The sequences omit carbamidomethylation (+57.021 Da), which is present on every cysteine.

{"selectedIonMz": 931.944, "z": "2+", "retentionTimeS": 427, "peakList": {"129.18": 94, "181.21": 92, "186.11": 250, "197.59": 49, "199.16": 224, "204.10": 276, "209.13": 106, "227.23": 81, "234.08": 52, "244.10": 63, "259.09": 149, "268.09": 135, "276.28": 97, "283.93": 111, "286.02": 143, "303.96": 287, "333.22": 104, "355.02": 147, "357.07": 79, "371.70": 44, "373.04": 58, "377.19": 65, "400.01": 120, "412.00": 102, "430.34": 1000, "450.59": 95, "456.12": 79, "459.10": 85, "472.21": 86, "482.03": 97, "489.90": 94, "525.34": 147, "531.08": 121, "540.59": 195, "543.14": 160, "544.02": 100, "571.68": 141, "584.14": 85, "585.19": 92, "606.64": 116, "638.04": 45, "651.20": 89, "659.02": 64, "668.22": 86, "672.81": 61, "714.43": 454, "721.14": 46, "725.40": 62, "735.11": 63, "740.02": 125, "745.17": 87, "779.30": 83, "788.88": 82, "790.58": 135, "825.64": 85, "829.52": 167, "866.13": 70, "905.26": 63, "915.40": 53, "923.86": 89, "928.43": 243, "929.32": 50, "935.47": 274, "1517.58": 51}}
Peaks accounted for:
430.34	y4+
714.43	y7+
303.96	b3+
204.10	y2+
935.47	b8+
186.11	y2-H2O+
928.43	y9+
829.52	y8+
286.02	b3-H2O+
333.22	y3+
276.28	a3+
129.18	y1-H2O+
929.32	y9+ 13C
Proposed peptide: TSDCTLKEVDGLNPEGK, 99%
Calculated mass: 1861.8728 Da | Explained intensity: 42% | Bond coverage: 7 of 16 | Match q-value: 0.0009

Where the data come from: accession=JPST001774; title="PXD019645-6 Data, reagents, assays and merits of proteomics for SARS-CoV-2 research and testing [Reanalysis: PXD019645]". The proteins had been digested by trypsin. Run on Orbitrap Fusion Lumos. Fragment m/z values are accurate only to about 0.5.